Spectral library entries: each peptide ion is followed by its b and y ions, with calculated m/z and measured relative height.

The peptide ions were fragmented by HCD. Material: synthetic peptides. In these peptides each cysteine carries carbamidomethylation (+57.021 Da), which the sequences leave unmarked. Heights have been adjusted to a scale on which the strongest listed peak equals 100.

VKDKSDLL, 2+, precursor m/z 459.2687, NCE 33
	132.1019 -> I=76.0 "y1"
	228.1707 -> I=17.0 "b2"
	245.1860 -> I=21.0 "y2"
	337.1794 -> I=33.0 "b6^2+"
	343.1976 -> I=15.0 "b3"
	393.7214 -> I=15.0 "b7^2+"
	409.7346 -> I=52.0 "y7^2+"
	471.2926 -> I=11.0 "b4"
	558.3246 -> I=8.0 "b5"
	673.3515 -> I=47.0 "b6"
	690.3668 -> I=100.0 "y6"
	786.4356 -> I=38.0 "b7"
	818.4618 -> I=60.0 "y7"

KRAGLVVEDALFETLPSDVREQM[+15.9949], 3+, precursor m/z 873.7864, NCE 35
	166.0532 -> I=12.0 "y1"
	285.2033 -> I=1.0 "b2"
	294.1118 -> I=1.0 "y2"
	313.2108 -> I=2.0 "b6^2+"
	362.7451 -> I=2.0 "b7^2+"
	413.2619 -> I=2.0 "b4"
	427.2664 -> I=2.0 "b8^2+"
	484.7798 -> I=16.0 "b9^2+"
	489.2215 -> I=28.0 "y8^2+"
	520.2984 -> I=19.0 "b10^2+"
	545.7635 -> I=2.0 "y9^2+"
	576.8404 -> I=21.0 "b11^2+"
	579.2555 -> I=5.0 "y4"
	625.4144 -> I=13.0 "b6"
	650.3746 -> I=11.0 "b12^2+"
	678.3239 -> I=28.0 "y5"
	714.8959 -> I=11.0 "b13^2+"
	724.4828 -> I=8.0 "b7"
	765.4197 -> I=10.0 "b14^2+"
	793.3509 -> I=6.0 "y6"
	821.9618 -> I=4.0 "b15^2+"
	853.5254 -> I=6.0 "b8"
	880.3829 -> I=12.0 "y7"
	968.5524 -> I=13.0 "b9"
	977.4357 -> I=100.0 "y8"
	1039.5895 -> I=14.0 "b10"
	1090.5198 -> I=8.0 "y9"
	1152.6736 -> I=17.0 "b11"
	1191.5674 -> I=7.0 "y10"
	1299.7419 -> I=3.0 "b12"
	1320.6100 -> I=4.0 "y11"

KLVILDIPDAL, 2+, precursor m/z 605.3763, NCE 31
	132.1019 -> I=44.0 "y1"
	203.1390 -> I=26.0 "y2"
	242.1863 -> I=2.0 "b2"
	318.1660 -> I=3.0 "y3"
	341.2547 -> I=10.0 "b3"
	415.2187 -> I=83.0 "y4"
	454.3388 -> I=23.0 "b4"
	528.3028 -> I=7.0 "y5"
	567.4229 -> I=22.0 "b5"
	682.4498 -> I=41.0 "b6"
	756.4138 -> I=2.0 "y7"
	795.5339 -> I=100.0 "b7"
	1007.6136 -> I=38.0 "b9"
	1078.6506 -> I=21.0 "b10"

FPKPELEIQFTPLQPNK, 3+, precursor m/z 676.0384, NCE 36
	147.1128 -> I=6.0 "y1"
	245.1284 -> I=8.0 "b2"
	261.1557 -> I=14.0 "y2"
	348.7056 -> I=15.0 "y6^2+"
	356.7050 -> I=3.0 "b6^2+"
	358.2085 -> I=100.0 "y3"
	373.2234 -> I=11.0 "b3"
	399.2294 -> I=3.0 "y7^2+"
	421.2263 -> I=5.0 "b7^2+"
	486.2671 -> I=10.0 "y4"
	541.7977 -> I=2.0 "b9^2+"
	696.4039 -> I=68.0 "y6"
	712.4028 -> I=16.0 "b6"
	797.4516 -> I=21.0 "y7"
	841.4454 -> I=61.0 "b7"
	944.5200 -> I=21.0 "y8"
	954.5295 -> I=20.0 "b8"
	1072.5786 -> I=4.0 "y9"
	1082.5880 -> I=10.0 "b9"
	1229.6565 -> I=2.0 "b10"
	1314.7052 -> I=2.0 "y11"

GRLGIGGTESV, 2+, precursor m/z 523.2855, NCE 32
	118.0863 -> I=30.0 "y1"
	205.1183 -> I=78.0 "y2"
	214.1299 -> I=5.0 "b2"
	306.1848 -> I=1.0 "b7^2+"
	334.1609 -> I=2.0 "y3"
	356.7086 -> I=3.0 "b8^2+"
	384.2354 -> I=6.0 "b4"
	421.2299 -> I=3.0 "b9^2+"
	464.7460 -> I=4.0 "b10^2+"
	497.3195 -> I=22.0 "b5"
	554.3409 -> I=14.0 "b6"
	611.3624 -> I=20.0 "b7"
	712.4100 -> I=34.0 "b8"
	832.4411 -> I=2.0 "y9"
	841.4526 -> I=100.0 "b9"
	928.4847 -> I=22.0 "b10"

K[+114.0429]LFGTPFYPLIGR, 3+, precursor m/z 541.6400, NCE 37
	175.1190 -> I=6.0 "y1"
	232.1404 -> I=5.0 "y2"
	278.1843 -> I=18.0 "y5^2+"
	345.2245 -> I=18.0 "y3"
	356.2292 -> I=3.0 "b2"
	359.7159 -> I=2.0 "y6^2+"
	458.3085 -> I=20.0 "y4"
	503.2976 -> I=4.0 "b3"
	555.3613 -> I=100.0 "y5"
	560.3191 -> I=2.0 "b4"
	661.3668 -> I=19.0 "b5"
	718.4246 -> I=15.0 "y6"
	758.4196 -> I=2.0 "b6"
	865.4930 -> I=5.0 "y7"
	905.4880 -> I=8.0 "b7"
	962.5458 -> I=2.0 "y8"

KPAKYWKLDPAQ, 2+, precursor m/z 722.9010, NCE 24
	147.0764 -> I=33.3 "y1"
	218.1135 -> I=6.5 "y2"
	226.1550 -> I=14.0 "b2"
	297.1921 -> I=10.8 "b3"
	315.1663 -> I=100.0 "y3"
	425.2871 -> I=12.9 "b4"
	430.1932 -> I=12.9 "y4"
	565.8215 -> I=6.5 "b9^2+"
	574.8086 -> I=3.2 "y9^2+"
	588.3504 -> I=7.5 "b5"
	610.3271 -> I=5.4 "y10^2+"
	614.3478 -> I=4.3 "b10^2+"
	649.8664 -> I=54.8 "b11^2+"
	658.8535 -> I=49.5 "y11^2+"
	671.3723 -> I=8.6 "y6"
	774.4297 -> I=8.6 "b6"
	857.4516 -> I=12.9 "y7"
	1015.6088 -> I=8.6 "b8"
	1020.5149 -> I=16.1 "y8"
	1130.6357 -> I=65.6 "b9"
	1148.6099 -> I=5.4 "y9"
	1219.6470 -> I=8.6 "y10"
	1298.7256 -> I=5.4 "b11"
	1316.6997 -> I=7.5 "y11"

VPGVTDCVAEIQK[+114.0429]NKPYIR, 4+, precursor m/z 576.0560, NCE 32
	175.1190 -> I=12.0 "y1"
	197.1284 -> I=6.0 "b2"
	254.1499 -> I=6.0 "b3"
	274.6632 -> I=2.0 "y4^2+"
	288.2030 -> I=2.0 "y2"
	353.2183 -> I=5.0 "b4"
	395.7321 -> I=1.0 "y6^2+"
	425.2507 -> I=2.0 "y9^3+"
	451.2664 -> I=3.0 "y3"
	454.2660 -> I=3.0 "b5"
	516.8011 -> I=10.0 "y7^2+"
	548.3191 -> I=48.0 "y4"
	569.2930 -> I=14.0 "b6"
	578.3103 -> I=1.0 "y13^3+"
	580.8304 -> I=18.0 "y8^2+"
	637.3724 -> I=45.0 "y9^2+"
	676.4141 -> I=8.0 "y5"
	701.8937 -> I=44.0 "y10^2+"
	729.3236 -> I=42.0 "b7"
	734.7161 -> I=5.0 "y18^3+"
	737.4122 -> I=100.0 "y11^2+"
	786.9465 -> I=11.0 "y12^2+"
	790.4570 -> I=18.0 "y6"
	828.3920 -> I=13.0 "b8"
	866.9618 -> I=3.0 "y13^2+"
	899.4291 -> I=4.0 "b9"
	924.4753 -> I=3.0 "y14^2+"
	974.9991 -> I=5.0 "y15^2+"
	1028.4717 -> I=3.0 "b10"
	1032.5948 -> I=12.0 "y7"
	1160.6534 -> I=7.0 "y8"
	1273.7375 -> I=2.0 "y9"

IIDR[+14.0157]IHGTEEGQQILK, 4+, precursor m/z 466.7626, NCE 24
	147.1128 -> I=37.0 "y1"
	227.1754 -> I=5.0 "b2"
	251.1734 -> I=5.0 "y4^2+"
	260.1969 -> I=34.0 "y2"
	315.2027 -> I=2.0 "y5^2+"
	343.7134 -> I=3.0 "y6^2+"
	350.5294 -> I=2.0 "b9^3+"
	373.2809 -> I=39.0 "y3"
	393.5436 -> I=8.0 "b10^3+"
	410.2454 -> I=2.0 "b7^2+"
	412.5508 -> I=7.0 "b11^3+"
	455.2370 -> I=14.0 "b12^3+"
	460.7693 -> I=20.0 "b8^2+"
	497.9232 -> I=6.0 "b13^3+"
	501.3395 -> I=63.0 "y4"
	523.2798 -> I=2.0 "y9^2+"
	525.2905 -> I=100.0 "b9^2+"
	546.6251 -> I=9.0 "y14^3+"
	584.3197 -> I=10.0 "y15^3+"
	589.8118 -> I=90.0 "b10^2+"
	618.3226 -> I=97.0 "b11^2+"
	625.4032 -> I=5.0 "b5"
	629.3981 -> I=12.0 "y5"
	682.3519 -> I=52.0 "b12^2+"
	686.4196 -> I=10.0 "y6"
	746.3812 -> I=56.0 "b13^2+"
	762.4621 -> I=10.0 "b6"
	802.9232 -> I=12.0 "b14^2+"

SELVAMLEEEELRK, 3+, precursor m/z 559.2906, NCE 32
	147.1128 -> I=17.0 "y1"
	217.0819 -> I=100.0 "b2"
	303.2139 -> I=5.0 "y2"
	330.1660 -> I=30.0 "b3"
	402.2165 -> I=2.0 "y6^2+"
	416.2980 -> I=9.0 "y3"
	429.2344 -> I=3.0 "b4"
	466.7378 -> I=8.0 "y7^2+"
	500.2715 -> I=2.0 "b5"
	523.2798 -> I=27.0 "y8^2+"
	545.3406 -> I=9.0 "y4"
	588.8001 -> I=33.0 "y9^2+"
	624.3187 -> I=75.0 "y10^2+"
	673.8528 -> I=41.0 "y11^2+"
	730.3949 -> I=41.0 "y12^2+"
	794.9162 -> I=2.0 "y13^2+"
	803.4258 -> I=31.0 "y6"
	932.4683 -> I=51.0 "y7"
	1045.5524 -> I=35.0 "y8"
	1176.5929 -> I=15.0 "y9"
	1247.6300 -> I=20.0 "y10"

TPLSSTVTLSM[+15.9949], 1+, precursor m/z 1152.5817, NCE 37
	166.0532 -> I=31.5 "y1"
	199.1077 -> I=64.1 "b2"
	253.0853 -> I=77.5 "y2"
	312.1918 -> I=82.0 "b3"
	366.1693 -> I=9.0 "y3"
	399.2238 -> I=100.0 "b4"
	467.2170 -> I=3.4 "y4"
	486.2558 -> I=30.3 "b5"
	566.2854 -> I=3.4 "y5"
	587.3035 -> I=14.6 "b6"
	686.3719 -> I=7.9 "b7"
	787.4196 -> I=4.5 "b8"